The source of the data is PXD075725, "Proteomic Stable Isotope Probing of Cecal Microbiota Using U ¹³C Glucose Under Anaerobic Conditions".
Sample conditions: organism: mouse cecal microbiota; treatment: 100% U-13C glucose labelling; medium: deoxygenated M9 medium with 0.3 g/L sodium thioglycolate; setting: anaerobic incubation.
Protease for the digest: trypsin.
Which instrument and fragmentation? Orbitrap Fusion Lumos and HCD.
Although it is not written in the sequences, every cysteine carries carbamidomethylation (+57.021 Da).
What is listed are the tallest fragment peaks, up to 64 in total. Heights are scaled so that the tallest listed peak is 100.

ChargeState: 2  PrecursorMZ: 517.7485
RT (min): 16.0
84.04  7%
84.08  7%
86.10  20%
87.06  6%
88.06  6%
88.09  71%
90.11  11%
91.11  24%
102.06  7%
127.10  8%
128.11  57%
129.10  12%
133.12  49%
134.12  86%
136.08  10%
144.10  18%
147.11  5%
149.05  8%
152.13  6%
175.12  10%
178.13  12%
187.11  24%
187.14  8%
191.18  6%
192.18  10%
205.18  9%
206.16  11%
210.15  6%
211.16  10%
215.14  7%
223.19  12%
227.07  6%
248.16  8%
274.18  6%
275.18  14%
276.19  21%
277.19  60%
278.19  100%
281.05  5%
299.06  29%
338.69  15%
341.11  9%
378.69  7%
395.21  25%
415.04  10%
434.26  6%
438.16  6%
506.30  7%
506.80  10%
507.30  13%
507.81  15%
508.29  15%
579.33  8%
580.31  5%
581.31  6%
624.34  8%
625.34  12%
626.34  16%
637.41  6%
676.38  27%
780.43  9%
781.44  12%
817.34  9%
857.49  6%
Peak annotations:
ion	m/z
imm E-H2O	84.04
imm L/I	86.10
imm N	87.06
a1	102.06
imm Y	136.08
y1	175.12
b2-H2O	227.07
y6^2	338.69
b3-H2O	341.11
y3	395.21
b4-H2O	438.16
y4	508.29
y5	579.33
y6	676.38
Possible sequences:
1) EDNPALGYR [fairly confident]
Theoretical neutral mass: 1033.4829 Da; Explained intensity: 16%; Backbone bonds with an ion: 5 of 8; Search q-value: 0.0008; Measured neutral mass: 1033.482 Da